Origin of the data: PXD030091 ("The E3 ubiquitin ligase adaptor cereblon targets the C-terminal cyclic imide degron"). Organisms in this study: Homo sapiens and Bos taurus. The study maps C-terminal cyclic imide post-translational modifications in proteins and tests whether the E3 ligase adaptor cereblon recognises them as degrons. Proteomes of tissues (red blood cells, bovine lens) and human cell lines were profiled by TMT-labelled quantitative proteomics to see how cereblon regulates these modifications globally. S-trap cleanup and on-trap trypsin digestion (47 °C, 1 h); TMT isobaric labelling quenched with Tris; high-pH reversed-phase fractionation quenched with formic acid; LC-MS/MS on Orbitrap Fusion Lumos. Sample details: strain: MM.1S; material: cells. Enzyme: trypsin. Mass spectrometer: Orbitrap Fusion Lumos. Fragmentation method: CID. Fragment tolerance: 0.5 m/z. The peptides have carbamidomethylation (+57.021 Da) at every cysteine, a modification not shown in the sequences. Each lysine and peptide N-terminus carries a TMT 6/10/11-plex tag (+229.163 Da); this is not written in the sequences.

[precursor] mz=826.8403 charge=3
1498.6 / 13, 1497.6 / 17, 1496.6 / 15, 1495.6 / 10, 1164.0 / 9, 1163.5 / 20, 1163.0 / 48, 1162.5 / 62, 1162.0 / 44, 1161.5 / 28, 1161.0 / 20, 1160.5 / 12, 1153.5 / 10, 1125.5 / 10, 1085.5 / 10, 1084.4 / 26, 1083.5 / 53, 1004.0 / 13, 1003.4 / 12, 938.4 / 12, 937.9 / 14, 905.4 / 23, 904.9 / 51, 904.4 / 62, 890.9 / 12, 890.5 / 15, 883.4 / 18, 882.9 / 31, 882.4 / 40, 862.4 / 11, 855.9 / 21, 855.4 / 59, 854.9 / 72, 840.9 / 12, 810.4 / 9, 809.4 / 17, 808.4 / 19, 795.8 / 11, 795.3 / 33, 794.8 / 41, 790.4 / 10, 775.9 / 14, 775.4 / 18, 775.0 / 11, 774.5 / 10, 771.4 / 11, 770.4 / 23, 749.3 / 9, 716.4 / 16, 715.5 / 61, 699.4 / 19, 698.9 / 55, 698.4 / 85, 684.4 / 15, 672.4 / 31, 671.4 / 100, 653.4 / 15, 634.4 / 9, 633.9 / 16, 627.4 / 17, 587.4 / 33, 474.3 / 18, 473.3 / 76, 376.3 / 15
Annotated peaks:
y_1: 376.3
y_2: 473.3
y_2 M+1: 474.3
b_1: 587.4
b_5++: 633.9
y_4-H2O: 653.4
y_4: 671.4
y_4 M+1: 672.4
b_6++: 698.9
b_2: 715.5
b_2 M+1: 716.4
y_5: 770.4
y_5 M+1: 771.4
b_8++: 790.4
b_9++: 854.9
y_12++: 882.4
b_10++: 904.4
b_12++: 1004.0
y_8: 1083.5
y_8 M+1: 1084.4
Likeliest peptide: KQPPKEPSEVPTPK (0.99)
Mods: only the fixed ones | Precursor mass error: -1.5 ppm | Bonds covered: 9 of 13 | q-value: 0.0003 | From protein: High mobility group protein HMG-I/HMG-Y (HMGA1, Q0VC27) | Residues: 31-44 | Organism: Bos taurus | Neutral mass: 2477.499 Da | Order taken from the database: P3-K5, P7-S8, P11-T12